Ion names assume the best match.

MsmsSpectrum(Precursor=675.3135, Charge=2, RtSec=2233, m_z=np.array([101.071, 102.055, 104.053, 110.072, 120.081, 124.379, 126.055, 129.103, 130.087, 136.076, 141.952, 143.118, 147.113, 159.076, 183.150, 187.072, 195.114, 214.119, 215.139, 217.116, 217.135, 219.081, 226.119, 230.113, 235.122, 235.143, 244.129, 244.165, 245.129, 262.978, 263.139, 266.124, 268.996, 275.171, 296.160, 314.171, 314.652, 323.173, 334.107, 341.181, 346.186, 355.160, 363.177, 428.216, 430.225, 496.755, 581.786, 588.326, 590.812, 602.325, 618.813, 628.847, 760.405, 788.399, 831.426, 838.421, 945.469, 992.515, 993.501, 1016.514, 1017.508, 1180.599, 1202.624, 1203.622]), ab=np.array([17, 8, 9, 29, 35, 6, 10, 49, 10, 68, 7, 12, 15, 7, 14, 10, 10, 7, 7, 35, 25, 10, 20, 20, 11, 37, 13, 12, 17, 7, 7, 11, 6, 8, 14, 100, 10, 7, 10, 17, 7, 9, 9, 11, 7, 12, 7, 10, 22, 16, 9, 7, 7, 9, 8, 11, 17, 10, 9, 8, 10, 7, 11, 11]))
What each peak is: 104.05 = imm(M); 120.08 = imm(F); 129.10 = y1-H2O; 130.09 = y1-NH3; 136.08 = imm(Y); 147.11 = y1; 159.08 = a2; 187.07 = b2; 275.17 = y3; 334.11 = b3; 831.43 = y7; 945.47 = y8; 1016.51 = y9
Sequence: DAM[+15.9949]ANYFFVGAK, probability 0.99
Molecular formula: C62H88N14O18S
Calculated monoisotopic mass: 1348.6122 Da
Mass error: +0.2 ppm
Explained intensity: 26%
Protein's organism: Anaerostipes caccae
Observed mass: 1348.612 Da

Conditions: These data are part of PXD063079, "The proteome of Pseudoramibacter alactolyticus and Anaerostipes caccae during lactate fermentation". The study covers Anaerostipes caccae and Pseudoramibacter alactolyticus. Sample conditions: material: cells; time: mid-exponential phase. Digestion: trypsin. Instrument = Q Exactive; fragmentation = HCD.